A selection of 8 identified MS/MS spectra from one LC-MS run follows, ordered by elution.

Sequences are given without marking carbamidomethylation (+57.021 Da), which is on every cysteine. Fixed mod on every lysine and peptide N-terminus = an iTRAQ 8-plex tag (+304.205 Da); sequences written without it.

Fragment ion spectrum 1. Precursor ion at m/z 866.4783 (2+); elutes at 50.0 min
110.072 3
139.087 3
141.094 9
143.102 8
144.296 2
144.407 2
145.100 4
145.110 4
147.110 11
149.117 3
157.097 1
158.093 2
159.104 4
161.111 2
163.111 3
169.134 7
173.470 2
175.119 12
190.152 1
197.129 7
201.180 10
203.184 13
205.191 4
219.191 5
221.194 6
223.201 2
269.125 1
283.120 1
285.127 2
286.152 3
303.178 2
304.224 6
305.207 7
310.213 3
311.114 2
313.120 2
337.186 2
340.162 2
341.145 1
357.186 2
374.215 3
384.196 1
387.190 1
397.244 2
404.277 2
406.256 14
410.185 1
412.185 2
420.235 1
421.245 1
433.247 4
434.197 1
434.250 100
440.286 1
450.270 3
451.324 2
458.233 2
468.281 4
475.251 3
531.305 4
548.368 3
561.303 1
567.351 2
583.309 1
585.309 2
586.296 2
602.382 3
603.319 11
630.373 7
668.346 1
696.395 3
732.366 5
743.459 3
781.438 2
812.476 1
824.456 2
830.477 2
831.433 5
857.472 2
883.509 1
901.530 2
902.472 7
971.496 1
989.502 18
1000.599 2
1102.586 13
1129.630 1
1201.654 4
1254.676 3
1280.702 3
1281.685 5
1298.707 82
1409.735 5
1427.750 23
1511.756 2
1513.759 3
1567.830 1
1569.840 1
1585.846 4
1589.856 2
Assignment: EPVISAVEQTAQR - almost certain
Modifications: only the fixed ones | Calculated mass: 1730.9470 Da | Observed mass: 1730.942 Da
Ions assigned:
- 158.093: y(1)-NH3
- 169.134: int(PV-CO)
- 175.119: y(1)
- 197.129: int(PV)
- 286.152: y(2)-NH3
- 303.178: y(2)
- 310.213: int(PVI)
- 357.186: y(3)-NH3
- 374.215: y(3)
- 387.190: int(SAVE)
- 397.244: int(PVIS)
- 406.256: a(1)
- 434.250: b(1)
- 458.233: y(4)-NH3
- 468.281: int(PVISA)
- 531.305: b(2)
- 567.351: int(PVISAV)
- 585.309: y(5)-H2O
- 586.296: y(5)-NH3
- 602.382: a(3)
- 603.319: y(5)
- 630.373: b(3)
- 732.366: y(6)
- 743.459: b(4)
- 812.476: b(5)-H2O
- 831.433: y(7)
- 857.472: p-H2O(2+)
- 883.509: b(6)-H2O
- 901.530: b(6)
- 902.472: y(8)
- 971.496: y(9)-H2O
- 989.502: y(9)
- 1000.599: b(7)
- 1102.586: y(10)
- 1129.630: b(8)
- 1201.654: y(11)
- 1280.702: y(12)-H2O
- 1281.685: y(12)-NH3
- 1298.707: y(12)

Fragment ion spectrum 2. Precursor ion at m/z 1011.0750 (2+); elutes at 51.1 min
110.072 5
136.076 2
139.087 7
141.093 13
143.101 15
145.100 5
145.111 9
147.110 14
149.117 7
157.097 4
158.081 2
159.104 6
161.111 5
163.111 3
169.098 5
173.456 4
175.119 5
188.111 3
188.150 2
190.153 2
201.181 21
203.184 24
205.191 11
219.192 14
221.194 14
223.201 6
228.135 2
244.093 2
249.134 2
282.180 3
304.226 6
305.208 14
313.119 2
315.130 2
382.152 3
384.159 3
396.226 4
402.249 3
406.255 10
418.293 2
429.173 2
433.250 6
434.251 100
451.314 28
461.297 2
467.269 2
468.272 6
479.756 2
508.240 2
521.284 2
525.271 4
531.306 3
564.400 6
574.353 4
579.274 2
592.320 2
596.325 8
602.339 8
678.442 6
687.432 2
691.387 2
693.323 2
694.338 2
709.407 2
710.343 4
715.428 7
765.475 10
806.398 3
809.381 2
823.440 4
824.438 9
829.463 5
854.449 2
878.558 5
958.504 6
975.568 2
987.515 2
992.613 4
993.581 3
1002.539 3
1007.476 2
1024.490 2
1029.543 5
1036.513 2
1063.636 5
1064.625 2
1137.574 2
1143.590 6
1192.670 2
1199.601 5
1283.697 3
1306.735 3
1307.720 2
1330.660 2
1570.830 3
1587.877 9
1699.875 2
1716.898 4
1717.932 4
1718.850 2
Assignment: EPALNEANLSNLK - almost certain
Modifications: only the fixed ones | Calculated mass: 2020.1414 Da | Observed mass: 2020.135 Da
Ions assigned:
- 282.180: int(PAL)
- 315.130: int(NEA)
- 406.255: a(1)
- 429.173: int(NEAN)
- 434.251: b(1)
- 451.314: y(1)
- 531.306: b(2)
- 564.400: y(2)
- 574.353: a(3)
- 602.339: b(3)
- 678.442: y(3)
- 687.432: a(4)
- 715.428: b(4)
- 765.475: y(4)
- 829.463: b(5)
- 878.558: y(5)
- 958.504: b(6)
- 975.568: y(6)-NH3
- 992.613: y(6)
- 1029.543: b(7)
- 1063.636: y(7)
- 1143.590: b(8)
- 1192.670: y(8)
- 1306.735: y(9)
- 1570.830: b(12)
- 1587.877: y(12)

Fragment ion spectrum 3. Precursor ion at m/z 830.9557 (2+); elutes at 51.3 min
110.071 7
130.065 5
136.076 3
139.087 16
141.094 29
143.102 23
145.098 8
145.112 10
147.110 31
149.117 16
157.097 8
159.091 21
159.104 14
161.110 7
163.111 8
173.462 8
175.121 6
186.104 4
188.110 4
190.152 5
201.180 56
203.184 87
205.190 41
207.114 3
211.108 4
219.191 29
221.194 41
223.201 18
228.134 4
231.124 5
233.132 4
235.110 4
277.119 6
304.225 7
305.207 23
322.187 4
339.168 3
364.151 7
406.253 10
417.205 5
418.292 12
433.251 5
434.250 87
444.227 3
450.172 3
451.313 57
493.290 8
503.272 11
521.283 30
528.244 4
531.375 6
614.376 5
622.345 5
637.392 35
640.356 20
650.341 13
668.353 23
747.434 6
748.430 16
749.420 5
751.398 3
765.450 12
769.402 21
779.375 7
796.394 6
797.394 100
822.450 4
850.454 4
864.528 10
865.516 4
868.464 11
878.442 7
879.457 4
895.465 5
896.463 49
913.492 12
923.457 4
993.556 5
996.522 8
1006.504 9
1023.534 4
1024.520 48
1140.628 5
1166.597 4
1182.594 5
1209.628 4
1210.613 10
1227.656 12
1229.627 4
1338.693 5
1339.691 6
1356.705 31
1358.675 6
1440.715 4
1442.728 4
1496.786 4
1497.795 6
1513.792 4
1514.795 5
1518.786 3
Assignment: ESFEVQWK - almost certain
Modifications: only the fixed ones | Calculated mass: 1659.9082 Da | Observed mass: 1659.897 Da
Ions assigned:
- 159.091: imm W
- 228.134: int(VQ)
- 277.119: int(FE)
- 406.253: a(1)
- 434.250: b(1)
- 451.313: y(1)
- 493.290: a(2)
- 503.272: b(2)-H2O
- 521.283: b(2)
- 637.392: y(2)
- 640.356: a(3)
- 650.341: b(3)-H2O
- 668.353: b(3)
- 748.430: y(3)-NH3
- 765.450: y(3)
- 769.402: a(4)
- 779.375: b(4)-H2O
- 797.394: b(4)
- 822.450: p-NH3(2+)
- 864.528: y(4)
- 868.464: a(5)
- 878.442: b(5)-H2O
- 896.463: b(5)
- 993.556: y(5)
- 996.522: a(6)
- 1006.504: b(6)-H2O
- 1024.520: b(6)
- 1140.628: y(6)
- 1182.594: a(7)
- 1209.628: y(7)-H2O
- 1210.613: b(7)
- 1227.656: y(7)

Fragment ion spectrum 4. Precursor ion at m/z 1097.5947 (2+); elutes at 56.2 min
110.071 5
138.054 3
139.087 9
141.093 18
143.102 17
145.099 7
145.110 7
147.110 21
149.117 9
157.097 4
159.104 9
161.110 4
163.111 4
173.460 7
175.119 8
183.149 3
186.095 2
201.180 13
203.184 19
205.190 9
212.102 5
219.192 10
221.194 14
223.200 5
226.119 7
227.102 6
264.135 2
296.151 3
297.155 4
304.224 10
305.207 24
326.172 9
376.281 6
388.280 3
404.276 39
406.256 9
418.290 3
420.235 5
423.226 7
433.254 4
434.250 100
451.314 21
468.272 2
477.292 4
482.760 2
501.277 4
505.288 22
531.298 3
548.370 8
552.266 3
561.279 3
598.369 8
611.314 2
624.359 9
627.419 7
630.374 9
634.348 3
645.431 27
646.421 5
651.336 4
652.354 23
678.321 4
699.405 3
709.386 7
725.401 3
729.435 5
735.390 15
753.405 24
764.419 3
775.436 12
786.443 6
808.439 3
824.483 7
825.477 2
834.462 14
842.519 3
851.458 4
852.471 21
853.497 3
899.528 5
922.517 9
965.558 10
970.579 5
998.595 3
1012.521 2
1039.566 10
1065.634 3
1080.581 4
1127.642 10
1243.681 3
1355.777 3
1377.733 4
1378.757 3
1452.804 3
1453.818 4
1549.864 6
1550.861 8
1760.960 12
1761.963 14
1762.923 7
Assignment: EPNPPIDEVISTPGVVAR - almost certain
Modifications: only the fixed ones | Calculated mass: 2193.1948 Da | Organism: Sus scrofa | Observed mass: 2193.175 Da
Ions assigned:
- 175.119: y(1)
- 326.172: int(PID)
- 406.256: a(1)
- 423.226: int(PPID)
- 434.250: b(1)
- 531.298: b(2)
- 552.266: int(PPIDE)
- 598.369: y(6)
- 651.336: int(PPIDEV)
- 699.405: y(7)
- 775.436: y(15)(2+)
- 786.443: y(8)
- 899.528: y(9)
- 998.595: y(10)
- 1127.642: y(11)
- 1355.777: y(13)
- 1452.804: y(14)
- 1453.818: y(14) isotope
- 1549.864: y(15)
- 1550.861: y(15) isotope
- 1760.960: y(17)
- 1761.963: y(17) isotope

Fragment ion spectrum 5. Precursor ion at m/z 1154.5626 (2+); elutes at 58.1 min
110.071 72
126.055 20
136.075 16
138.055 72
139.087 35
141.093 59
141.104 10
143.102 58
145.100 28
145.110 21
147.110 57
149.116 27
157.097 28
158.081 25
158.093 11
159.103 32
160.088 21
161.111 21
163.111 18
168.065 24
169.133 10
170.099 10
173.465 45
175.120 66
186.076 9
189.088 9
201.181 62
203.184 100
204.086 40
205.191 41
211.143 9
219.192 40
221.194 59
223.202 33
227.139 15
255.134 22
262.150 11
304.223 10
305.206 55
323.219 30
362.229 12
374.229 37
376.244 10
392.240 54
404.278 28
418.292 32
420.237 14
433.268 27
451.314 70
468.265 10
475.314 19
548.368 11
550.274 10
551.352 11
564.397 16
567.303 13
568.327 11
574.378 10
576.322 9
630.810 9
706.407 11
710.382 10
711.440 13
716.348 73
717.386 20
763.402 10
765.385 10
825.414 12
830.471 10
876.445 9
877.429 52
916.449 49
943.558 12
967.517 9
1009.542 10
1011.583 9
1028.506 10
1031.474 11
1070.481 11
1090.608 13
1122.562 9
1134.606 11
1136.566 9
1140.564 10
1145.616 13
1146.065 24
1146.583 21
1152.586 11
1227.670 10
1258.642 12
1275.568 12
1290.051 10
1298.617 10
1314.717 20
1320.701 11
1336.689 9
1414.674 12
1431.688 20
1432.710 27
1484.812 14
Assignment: SPSWDPFRDWYPAHSR - almost certain
Modifications: only the fixed ones | Calculated mass: 2307.1128 Da | Observed mass: 2307.111 Da
Ions assigned:
- 110.071: imm H
- 136.075: imm Y
- 158.093: y(1)-NH3
- 175.120: y(1)
- 262.150: y(2)
- 392.240: b(1)
- 550.274: y(5)-NH3
- 567.303: y(5)
- 576.322: b(3)
- 630.810: b(8)-NH3(2+)
- 716.348: y(11)(2+)
- 877.429: b(5)
- 916.449: y(7)
- 1031.474: y(8)
- 1146.065: p-NH3(2+)
- 1414.674: y(11)-NH3
- 1431.688: y(11)

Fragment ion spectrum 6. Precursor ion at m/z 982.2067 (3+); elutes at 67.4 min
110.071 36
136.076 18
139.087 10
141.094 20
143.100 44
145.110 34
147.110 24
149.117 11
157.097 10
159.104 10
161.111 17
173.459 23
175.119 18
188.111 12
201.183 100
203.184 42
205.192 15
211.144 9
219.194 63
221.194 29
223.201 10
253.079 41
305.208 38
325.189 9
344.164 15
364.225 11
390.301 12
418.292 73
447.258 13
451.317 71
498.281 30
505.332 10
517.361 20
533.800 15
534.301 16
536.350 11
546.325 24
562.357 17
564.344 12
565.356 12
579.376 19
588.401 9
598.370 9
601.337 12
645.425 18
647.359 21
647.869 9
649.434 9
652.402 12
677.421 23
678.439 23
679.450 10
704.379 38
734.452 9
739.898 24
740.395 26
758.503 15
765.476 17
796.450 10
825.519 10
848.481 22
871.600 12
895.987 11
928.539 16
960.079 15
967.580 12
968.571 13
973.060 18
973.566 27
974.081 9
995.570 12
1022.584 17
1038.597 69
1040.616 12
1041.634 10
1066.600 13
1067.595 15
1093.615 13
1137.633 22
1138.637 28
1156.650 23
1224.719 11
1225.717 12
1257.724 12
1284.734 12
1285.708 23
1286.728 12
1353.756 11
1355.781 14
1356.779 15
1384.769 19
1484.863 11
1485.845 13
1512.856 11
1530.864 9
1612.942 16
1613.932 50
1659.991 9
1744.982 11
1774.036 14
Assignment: LSFLYLDHNALESVPLNLPESLR - almost certain
Modifications: only the fixed ones | Calculated mass: 2943.6013 Da | Organism: Sus scrofa | Observed mass: 2943.598 Da
Ions assigned:
- 110.071: imm H
- 136.076: imm Y
- 175.119: y(1)
- 325.189: int(PLN)
- 390.301: a(1)
- 418.292: b(1)
- 505.332: b(2)
- 601.337: y(5)
- 647.359: b(8)(2+)
- 652.402: b(3)
- 704.379: b(9)(2+)
- 739.898: b(10)(2+)
- 740.395: b(10)(2+) isotope
- 765.476: b(4)
- 796.450: b(11)(2+)
- 928.539: b(5)
- 1038.597: y(9)
- 1041.634: b(6)
- 1138.637: b(7)-H2O
- 1156.650: b(7)
- 1285.708: b(20)(2+)
- 1353.756: y(12)

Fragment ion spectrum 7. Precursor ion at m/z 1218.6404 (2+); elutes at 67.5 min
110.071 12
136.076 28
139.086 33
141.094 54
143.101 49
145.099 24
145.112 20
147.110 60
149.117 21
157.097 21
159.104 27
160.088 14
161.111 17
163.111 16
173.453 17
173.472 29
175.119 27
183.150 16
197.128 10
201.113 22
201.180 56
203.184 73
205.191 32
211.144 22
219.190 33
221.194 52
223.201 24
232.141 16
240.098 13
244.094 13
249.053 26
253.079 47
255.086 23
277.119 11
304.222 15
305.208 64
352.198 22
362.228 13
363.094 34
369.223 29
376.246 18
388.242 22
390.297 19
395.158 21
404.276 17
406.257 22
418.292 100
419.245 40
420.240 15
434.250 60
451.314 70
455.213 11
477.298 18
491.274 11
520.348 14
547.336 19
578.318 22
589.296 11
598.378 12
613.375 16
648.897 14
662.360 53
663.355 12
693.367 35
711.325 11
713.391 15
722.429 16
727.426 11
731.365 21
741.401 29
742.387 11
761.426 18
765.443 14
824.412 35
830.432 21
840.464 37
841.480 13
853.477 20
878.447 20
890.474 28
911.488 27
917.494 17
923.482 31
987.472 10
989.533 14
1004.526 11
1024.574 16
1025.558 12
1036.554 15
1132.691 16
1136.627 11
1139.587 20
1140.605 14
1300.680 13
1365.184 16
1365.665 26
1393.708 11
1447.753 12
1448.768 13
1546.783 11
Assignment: IEDVEVFSTELETSAIPPR - almost certain
Modifications: only the fixed ones | Calculated mass: 2435.2738 Da | Observed mass: 2435.266 Da
Ions assigned:
- 175.119: y(1)
- 352.198: y(3)-NH3
- 369.223: y(3)
- 390.297: a(1)
- 418.292: b(1)
- 547.336: b(2)
- 662.360: b(3)
- 761.426: b(4)
- 890.474: b(5)
- 989.533: b(6)
- 1136.627: b(7)
- 1300.680: y(12)
- 1447.753: y(13)
- 1448.768: y(13) isotope
- 1546.783: y(14)

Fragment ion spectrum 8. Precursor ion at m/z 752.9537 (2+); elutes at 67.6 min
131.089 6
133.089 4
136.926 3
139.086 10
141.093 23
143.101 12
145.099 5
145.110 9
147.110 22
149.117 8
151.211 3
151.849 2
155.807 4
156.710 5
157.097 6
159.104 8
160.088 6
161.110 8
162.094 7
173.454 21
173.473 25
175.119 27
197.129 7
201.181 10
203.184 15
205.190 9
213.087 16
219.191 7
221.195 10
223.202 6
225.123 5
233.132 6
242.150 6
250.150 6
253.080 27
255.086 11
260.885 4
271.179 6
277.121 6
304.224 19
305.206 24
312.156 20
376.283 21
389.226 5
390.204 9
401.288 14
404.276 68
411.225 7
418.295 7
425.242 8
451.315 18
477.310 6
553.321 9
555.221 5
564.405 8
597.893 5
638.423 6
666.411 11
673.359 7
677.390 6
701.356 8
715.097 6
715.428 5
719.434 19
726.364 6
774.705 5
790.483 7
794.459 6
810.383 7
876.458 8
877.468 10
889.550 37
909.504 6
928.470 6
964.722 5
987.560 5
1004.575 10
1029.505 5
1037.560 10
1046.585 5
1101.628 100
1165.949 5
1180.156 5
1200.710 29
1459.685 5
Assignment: VPDVIFELLR - almost certain
Modifications: only the fixed ones | Calculated mass: 1503.8968 Da | Observed mass: 1503.893 Da
Ions assigned:
- 175.119: y(1)
- 271.179: y(2)-NH3
- 312.156: int(PDV)
- 376.283: a(1)
- 390.204: int(IFE)
- 401.288: y(3)
- 425.242: int(PDVI)
- 715.428: b(4)
- 790.483: y(6)
- 889.550: y(7)
- 1004.575: y(8)
- 1101.628: y(9)

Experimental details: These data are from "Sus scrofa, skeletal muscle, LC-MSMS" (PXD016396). The sample was prepared from Sus scrofa domesticus. Sample details: run type: fraction series; strain: Duroc x Landrace x Large White crossbred; material: longissimus dorsi skeletal muscle; multiplexed diets: control (1.31% lysine), lysine deficiency (0.83% lysine), lysine rescue, pooled reference; fraction: 12. The peptides come from proteins digested with trypsin. Note that the data were acquired on Orbitrap Fusion with HCD fragmentation.